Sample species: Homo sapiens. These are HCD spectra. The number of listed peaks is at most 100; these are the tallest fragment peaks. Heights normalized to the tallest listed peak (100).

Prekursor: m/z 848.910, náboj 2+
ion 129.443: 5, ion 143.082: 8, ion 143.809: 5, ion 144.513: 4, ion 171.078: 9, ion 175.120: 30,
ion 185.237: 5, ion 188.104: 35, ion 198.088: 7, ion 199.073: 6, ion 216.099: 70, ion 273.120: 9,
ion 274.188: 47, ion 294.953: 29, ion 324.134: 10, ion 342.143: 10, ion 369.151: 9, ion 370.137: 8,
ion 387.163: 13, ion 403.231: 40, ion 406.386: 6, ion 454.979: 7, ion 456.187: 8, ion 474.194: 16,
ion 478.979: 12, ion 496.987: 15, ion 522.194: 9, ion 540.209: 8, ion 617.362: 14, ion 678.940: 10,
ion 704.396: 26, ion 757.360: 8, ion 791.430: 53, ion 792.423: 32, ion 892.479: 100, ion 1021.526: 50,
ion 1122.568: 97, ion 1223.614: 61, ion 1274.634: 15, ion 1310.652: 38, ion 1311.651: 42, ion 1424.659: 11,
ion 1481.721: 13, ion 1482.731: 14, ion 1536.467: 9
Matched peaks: y8 (892.479) | y10 (1122.568) | b2 (216.099) | y11 (1223.614) | y7 (791.430) | y9 (1021.526) | y2 (274.188) | y12 13C (1311.651) | y3 (403.231) | y12 (1310.652) | a2 (188.104) | y1 (175.120) | y6 (704.396) | b5 (474.194) | y5 (617.362) | y14 13C (1482.731) | b4 (387.163) | y14 (1481.721) | b3 (273.120) | b4-H2O (369.151) | b4-NH3 (370.137) | b5-H2O (456.187) | b2-H2O (198.088) | b2-NH3 (199.073)
Ranked matches:
- NTGNSTTETSSTLEVR (0.99)
Modified residues: none
Molecular formula: C66H113N21O31
Monoisotopic mass: 1695.7911 Da
Backbone bonds with an ion: 13 of 15
From protein: Spermatid perinuclear RNA-binding protein (STRBP, Q96SI9)
Location: 486-501
Order not fixed by the main ion series: N1-T2, T12-L13